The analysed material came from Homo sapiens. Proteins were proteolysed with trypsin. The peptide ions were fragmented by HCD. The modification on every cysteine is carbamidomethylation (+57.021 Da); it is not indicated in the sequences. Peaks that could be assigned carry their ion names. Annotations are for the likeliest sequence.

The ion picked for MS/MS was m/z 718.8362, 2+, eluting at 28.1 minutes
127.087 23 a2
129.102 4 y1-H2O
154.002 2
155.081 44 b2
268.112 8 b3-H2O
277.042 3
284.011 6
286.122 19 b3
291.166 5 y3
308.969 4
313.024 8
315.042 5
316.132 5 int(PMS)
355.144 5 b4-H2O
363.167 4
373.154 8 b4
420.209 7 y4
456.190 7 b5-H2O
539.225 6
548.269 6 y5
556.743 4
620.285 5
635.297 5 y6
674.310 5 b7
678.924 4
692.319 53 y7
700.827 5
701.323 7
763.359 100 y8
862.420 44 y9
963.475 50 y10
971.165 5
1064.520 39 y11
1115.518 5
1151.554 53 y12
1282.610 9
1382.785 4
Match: GPMSTTVAGSQEGSK (confidence 99%)
Monoisotopic mass: 1435.6613 Da
Precursor error: -2.4 ppm
Intensity explained: 85%
From protein: Adhesion G protein-coupled receptor L2 (ADGRL2, O95490)
Position in protein: 428-442
Species: Homo sapiens
Observed mass: 1435.658 Da
Order not fixed by the main ion series: G1-P2, G13-K15